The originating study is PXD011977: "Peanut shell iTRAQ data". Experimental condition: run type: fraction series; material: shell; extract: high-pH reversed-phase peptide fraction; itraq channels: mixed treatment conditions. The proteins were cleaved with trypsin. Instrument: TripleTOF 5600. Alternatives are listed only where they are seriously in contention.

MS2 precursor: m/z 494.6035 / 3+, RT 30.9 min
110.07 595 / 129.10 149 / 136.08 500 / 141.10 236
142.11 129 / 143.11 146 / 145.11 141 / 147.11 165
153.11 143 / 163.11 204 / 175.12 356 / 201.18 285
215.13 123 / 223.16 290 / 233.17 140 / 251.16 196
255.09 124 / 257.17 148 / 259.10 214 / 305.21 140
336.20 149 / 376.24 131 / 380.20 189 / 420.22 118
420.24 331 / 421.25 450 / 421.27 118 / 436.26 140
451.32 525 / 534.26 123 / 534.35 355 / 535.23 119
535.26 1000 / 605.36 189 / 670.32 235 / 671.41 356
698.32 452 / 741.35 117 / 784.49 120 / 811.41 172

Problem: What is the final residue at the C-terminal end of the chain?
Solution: Residue: arginine (R).

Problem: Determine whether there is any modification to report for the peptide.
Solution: Yes, namely an iTRAQ 8-plex tag on the N-terminus.

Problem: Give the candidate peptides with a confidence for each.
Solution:
1) [+304.2054]-DDYIHLFVR (confidence 99%)

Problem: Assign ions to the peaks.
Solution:
  110.07 imm(H)
  136.08 imm(Y)
  175.12 y1
  257.17 y2-NH3
  305.21 cleaved tag
  336.20 y5++
  420.24 b1
  421.25 y3
  534.35 y4
  535.26 b2
  671.41 y5
  698.32 b3
  784.49 y6
  811.41 b4